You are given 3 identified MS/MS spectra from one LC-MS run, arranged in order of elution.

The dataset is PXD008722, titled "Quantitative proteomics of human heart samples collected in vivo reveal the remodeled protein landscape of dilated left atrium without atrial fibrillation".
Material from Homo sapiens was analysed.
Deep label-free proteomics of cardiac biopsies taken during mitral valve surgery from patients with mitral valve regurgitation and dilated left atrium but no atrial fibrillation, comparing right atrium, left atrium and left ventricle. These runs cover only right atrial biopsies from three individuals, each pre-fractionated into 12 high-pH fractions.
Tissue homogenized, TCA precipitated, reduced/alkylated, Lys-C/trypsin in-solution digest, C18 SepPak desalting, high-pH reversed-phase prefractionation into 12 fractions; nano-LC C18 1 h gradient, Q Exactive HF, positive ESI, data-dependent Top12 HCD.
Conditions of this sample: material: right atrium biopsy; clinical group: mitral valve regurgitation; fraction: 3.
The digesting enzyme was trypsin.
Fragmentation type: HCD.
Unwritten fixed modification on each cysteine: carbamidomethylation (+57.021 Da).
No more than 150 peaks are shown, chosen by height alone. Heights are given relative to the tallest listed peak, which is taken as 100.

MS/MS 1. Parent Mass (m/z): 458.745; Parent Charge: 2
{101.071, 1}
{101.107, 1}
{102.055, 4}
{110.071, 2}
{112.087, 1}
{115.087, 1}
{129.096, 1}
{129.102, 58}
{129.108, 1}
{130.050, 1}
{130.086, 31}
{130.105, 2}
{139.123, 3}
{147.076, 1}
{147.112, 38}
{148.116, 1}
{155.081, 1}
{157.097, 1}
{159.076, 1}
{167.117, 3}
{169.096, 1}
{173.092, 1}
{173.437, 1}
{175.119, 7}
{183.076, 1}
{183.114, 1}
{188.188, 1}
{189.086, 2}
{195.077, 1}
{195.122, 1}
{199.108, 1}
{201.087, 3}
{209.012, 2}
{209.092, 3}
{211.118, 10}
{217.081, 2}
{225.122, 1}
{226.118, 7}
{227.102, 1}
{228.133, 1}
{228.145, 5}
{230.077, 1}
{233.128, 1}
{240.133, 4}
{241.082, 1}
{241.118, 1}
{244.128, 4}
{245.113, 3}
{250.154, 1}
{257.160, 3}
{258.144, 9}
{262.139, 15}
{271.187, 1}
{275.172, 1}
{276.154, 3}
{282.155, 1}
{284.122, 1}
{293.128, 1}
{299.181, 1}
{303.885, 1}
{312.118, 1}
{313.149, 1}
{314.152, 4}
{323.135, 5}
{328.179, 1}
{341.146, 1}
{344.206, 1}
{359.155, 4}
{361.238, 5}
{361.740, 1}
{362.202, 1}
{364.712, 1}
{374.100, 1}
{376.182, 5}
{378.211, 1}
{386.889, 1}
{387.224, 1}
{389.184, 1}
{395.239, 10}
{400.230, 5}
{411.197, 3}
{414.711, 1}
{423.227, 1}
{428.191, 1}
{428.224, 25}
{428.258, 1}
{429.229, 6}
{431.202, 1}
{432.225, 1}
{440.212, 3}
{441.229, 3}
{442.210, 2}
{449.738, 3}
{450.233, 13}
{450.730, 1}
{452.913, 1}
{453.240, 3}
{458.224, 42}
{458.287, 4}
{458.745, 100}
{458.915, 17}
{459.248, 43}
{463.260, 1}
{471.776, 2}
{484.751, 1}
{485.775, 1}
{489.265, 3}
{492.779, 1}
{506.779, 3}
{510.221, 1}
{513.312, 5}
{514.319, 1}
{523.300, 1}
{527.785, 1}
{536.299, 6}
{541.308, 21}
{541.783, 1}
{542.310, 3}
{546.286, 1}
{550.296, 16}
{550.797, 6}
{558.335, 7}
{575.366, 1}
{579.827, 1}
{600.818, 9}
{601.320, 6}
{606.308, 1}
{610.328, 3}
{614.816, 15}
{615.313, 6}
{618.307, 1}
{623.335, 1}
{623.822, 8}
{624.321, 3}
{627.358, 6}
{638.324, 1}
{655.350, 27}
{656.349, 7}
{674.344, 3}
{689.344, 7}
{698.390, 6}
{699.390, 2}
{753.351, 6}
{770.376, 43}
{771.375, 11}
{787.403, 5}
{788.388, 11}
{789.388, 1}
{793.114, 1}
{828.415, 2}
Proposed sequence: ARAELNDK, 99%
Molecular formula: C37H65N13O14
Calculated mass: 915.4774 Da
Intensity explained: 63%
Species: Homo sapiens
Precursor neutral mass: 915.475 Da
Residues the ladder does not order: none
Interpreted peaks:
101.107: K immonium
102.055: E immonium
112.087: R-NH3 immonium
129.102: y1-H2O
130.086: y1-NH3
147.112: y1
148.116: y1 isotope
173.092: int. AE-CO
183.076: int. AE-H2O
201.087: int. AE
211.118: b2-NH3
228.133: int. LN
228.145: b2
230.077: int. ND
244.128: y2-H2O
245.113: y2-NH3
262.139: y2
271.187: a3
282.155: b3-NH3
299.181: b3
328.179: b6++
359.155: y3-NH3
376.182: y3
400.230: a4
411.197: b4-NH3
414.711: y7-NH3++
423.227: y7++
428.224: b4
429.229: b4 isotope
449.738: precursor-H2O++
450.233: precursor-NH3++
450.730: precursor-NH3++ isotope
458.745: precursor++
459.248: precursor++ isotope
489.265: y4
513.312: a5
514.319: a5 isotope
523.300: b5-H2O
541.308: b5
542.310: b5 isotope
618.307: y5
627.358: a6
638.324: b6-NH3
655.350: b6
656.349: b6 isotope
689.344: y6
753.351: b7-NH3
770.376: b7
771.375: b7 isotope
828.415: y7-NH3

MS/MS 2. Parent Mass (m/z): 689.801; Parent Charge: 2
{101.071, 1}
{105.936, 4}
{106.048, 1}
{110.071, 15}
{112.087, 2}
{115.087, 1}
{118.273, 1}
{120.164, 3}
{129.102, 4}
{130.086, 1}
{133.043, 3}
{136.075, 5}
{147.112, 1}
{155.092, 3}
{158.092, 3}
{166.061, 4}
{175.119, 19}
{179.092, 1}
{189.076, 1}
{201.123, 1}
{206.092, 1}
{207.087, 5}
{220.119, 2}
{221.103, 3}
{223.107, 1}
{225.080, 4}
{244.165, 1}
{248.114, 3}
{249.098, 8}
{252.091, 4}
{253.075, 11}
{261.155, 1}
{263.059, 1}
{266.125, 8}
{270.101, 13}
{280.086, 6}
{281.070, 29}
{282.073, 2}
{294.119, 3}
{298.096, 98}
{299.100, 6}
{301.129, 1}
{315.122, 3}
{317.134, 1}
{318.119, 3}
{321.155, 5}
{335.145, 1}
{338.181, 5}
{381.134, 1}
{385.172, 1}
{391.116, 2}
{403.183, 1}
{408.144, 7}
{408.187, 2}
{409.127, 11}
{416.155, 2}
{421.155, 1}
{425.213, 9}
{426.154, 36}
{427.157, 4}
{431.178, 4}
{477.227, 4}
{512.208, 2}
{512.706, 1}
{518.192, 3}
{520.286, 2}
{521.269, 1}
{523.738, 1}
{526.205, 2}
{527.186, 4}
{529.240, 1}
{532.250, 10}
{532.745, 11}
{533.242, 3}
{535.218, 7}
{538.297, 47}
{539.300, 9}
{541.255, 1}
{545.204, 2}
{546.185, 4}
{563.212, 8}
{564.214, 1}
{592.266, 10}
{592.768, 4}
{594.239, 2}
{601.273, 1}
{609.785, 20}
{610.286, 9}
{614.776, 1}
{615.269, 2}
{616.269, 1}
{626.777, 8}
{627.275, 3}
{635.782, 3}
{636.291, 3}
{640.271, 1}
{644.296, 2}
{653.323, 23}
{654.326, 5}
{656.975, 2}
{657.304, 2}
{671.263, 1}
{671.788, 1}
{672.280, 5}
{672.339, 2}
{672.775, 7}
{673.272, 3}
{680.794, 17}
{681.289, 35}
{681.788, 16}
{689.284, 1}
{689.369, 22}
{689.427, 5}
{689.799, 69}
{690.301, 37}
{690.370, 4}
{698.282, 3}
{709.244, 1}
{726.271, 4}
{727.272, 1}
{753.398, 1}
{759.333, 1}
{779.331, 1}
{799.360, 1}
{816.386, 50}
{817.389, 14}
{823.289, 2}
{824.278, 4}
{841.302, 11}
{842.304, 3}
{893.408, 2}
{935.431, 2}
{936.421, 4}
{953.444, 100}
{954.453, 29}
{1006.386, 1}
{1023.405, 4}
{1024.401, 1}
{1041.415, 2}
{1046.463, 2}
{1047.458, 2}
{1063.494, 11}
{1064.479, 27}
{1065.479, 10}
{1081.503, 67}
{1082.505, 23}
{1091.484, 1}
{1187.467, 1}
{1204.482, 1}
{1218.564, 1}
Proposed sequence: CHQHYDLSYR, 99%
Molecular formula: C59H83N19O18S
Calculated mass: 1377.5884 Da
Intensity explained: 81%
Species: Homo sapiens
Precursor neutral mass: 1377.587 Da
Residues the ladder does not order: none
Interpreted peaks:
101.071: Q immonium
110.071: H immonium
112.087: R-NH3 immonium
133.043: a1
136.075: Y immonium
158.092: y1-NH3
175.119: y1
201.123: int. LS
266.125: int. HQ
270.101: a2
280.086: b2-H2O
298.096: b2
299.100: b2 isotope
301.129: int. HY
321.155: y2-NH3
338.181: y2
403.183: int. HQH
408.144: b3-H2O
408.187: y3-NH3
409.127: b3-NH3
416.155: int. HYD
421.155: b6++
425.213: y3
426.154: b3
427.157: b3 isotope
477.227: y7++
512.208: b8-H2O++
512.706: b8-H2O++ isotope
520.286: y4-H2O
521.269: y4-NH3
529.240: int. HYDL
532.250: y8-H2O++
532.745: y8-NH3++
533.242: y8-NH3++ isotope
535.218: a4
538.297: y4
539.300: y4 isotope
541.255: y8++
545.204: b4-H2O
546.185: b4-NH3
563.212: b4
564.214: b4 isotope
601.273: y9-NH3++
609.785: y9++
610.286: y9++ isotope
636.291: y5-NH3
653.323: y5
654.326: y5 isotope
680.794: precursor-H2O++
681.289: precursor-NH3++
681.788: precursor-NH3++ isotope
689.799: precursor++
690.301: precursor++ isotope
698.282: a5
709.244: b5-NH3
726.271: b5
727.272: b5 isotope
799.360: y6-NH3
816.386: y6
817.389: y6 isotope
823.289: b6-H2O
824.278: b6-NH3
841.302: b6
842.304: b6 isotope
935.431: y7-H2O
936.421: y7-NH3
953.444: y7
954.453: y7 isotope
1023.405: b8-H2O
1024.401: b8-H2O isotope
1041.415: b8
1063.494: y8-H2O
1064.479: y8-NH3
1065.479: y8-NH3 isotope
1081.503: y8
1082.505: y8 isotope
1204.482: b9
1218.564: y9

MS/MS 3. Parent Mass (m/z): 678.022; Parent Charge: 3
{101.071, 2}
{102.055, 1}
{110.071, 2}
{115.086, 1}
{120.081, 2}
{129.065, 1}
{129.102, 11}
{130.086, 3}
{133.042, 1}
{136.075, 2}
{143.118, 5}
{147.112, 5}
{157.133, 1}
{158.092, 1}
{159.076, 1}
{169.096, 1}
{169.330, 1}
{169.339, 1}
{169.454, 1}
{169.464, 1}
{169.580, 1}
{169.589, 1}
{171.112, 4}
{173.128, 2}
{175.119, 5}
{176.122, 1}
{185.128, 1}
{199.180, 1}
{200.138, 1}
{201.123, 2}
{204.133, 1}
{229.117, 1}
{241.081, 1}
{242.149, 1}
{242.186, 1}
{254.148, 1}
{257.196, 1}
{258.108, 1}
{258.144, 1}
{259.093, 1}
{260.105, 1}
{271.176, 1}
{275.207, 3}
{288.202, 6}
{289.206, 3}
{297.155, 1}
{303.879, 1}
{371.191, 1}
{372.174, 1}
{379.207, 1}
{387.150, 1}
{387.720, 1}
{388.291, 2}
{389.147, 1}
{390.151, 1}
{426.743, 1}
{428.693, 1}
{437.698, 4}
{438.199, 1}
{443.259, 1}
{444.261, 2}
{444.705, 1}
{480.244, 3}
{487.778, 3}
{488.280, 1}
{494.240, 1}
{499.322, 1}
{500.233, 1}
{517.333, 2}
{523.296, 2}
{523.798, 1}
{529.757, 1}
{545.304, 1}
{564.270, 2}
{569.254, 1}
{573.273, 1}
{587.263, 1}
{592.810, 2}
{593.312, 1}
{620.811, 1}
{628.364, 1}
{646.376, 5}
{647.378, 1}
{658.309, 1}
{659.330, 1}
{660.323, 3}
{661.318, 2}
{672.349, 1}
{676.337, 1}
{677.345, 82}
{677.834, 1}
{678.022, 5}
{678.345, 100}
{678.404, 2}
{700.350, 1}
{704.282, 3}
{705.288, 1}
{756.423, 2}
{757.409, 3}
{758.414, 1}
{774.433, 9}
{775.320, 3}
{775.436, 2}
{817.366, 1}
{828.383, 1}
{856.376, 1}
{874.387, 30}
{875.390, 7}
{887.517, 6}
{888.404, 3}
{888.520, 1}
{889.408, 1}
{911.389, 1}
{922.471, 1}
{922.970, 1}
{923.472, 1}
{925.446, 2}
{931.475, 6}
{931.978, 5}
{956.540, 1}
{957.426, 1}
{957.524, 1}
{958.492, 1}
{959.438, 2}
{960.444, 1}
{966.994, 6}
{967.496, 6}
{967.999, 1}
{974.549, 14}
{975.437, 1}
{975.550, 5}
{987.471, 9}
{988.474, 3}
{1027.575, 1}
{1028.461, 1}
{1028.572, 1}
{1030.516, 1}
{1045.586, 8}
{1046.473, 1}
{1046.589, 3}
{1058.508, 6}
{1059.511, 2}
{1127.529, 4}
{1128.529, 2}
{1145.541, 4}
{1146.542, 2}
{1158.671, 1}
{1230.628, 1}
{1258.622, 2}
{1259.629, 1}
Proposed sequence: VASERDTDIASLQEELKK, 99%
Molecular formula: C85H146N24O33
Calculated mass: 2031.0484 Da
Intensity explained: 49%
Species: Homo sapiens
Precursor neutral mass: 2031.044 Da
Residues the ladder does not order: E4-D6, T7-D8
Interpreted peaks:
101.071: Q immonium
102.055: E immonium
129.102: y1-H2O
130.086: y1-NH3
143.118: a2
147.112: y1
157.133: int. IA-CO
159.076: int. AS
171.112: b2
173.128: int. SL-CO
185.128: int. IA
201.123: int. SL
229.117: int. DI
241.081: int. EE-H2O
242.149: int. LQ
242.186: int. LK
257.196: y2-H2O
258.108: int. QE
258.144: b3
259.093: int. EE
275.207: y2
371.191: int. LQE
372.174: int. EEL
379.207: y6-NH3++
387.150: int. QEE
387.720: y6++
388.291: y3
428.693: b8-H2O++
437.698: b8++
438.199: b8++ isotope
444.261: y7++
487.778: y8++
488.280: y8++ isotope
494.240: b9++
499.322: y4-H2O
500.233: int. LQEE
517.333: y4
523.296: y9++
523.798: y9++ isotope
529.757: b10++
564.270: b11-H2O++
573.273: b11++
620.811: b12-H2O++
628.364: y5-H2O
646.376: y5
647.378: y5 isotope
658.309: b6
672.349: precursor-NH3+++
678.022: precursor+++
756.423: y6-H2O
757.409: y6-NH3
758.414: y6-NH3 isotope
774.433: y6
775.436: y6 isotope
856.376: b8-H2O
874.387: b8
875.390: b8 isotope
887.517: y7
888.520: y7 isotope
922.471: y16-H2O++
922.970: y16-H2O++ isotope
923.472: y16-H2O++ 2nd isotope
931.475: y16++
931.978: y16++ isotope
956.540: y8-H2O
957.524: y8-NH3
966.994: y17++
967.496: y17++ isotope
967.999: y17++ 2nd isotope
974.549: y8
975.550: y8 isotope
987.471: b9
988.474: b9 isotope
1027.575: y9-H2O
1028.572: y9-H2O isotope
1030.516: a10
1045.586: y9
1046.589: y9 isotope
1058.508: b10
1059.511: b10 isotope
1127.529: b11-H2O
1128.529: b11-H2O isotope
1145.541: b11
1146.542: b11 isotope
1158.671: y10
1230.628: a12
1258.622: b12
1259.629: b12 isotope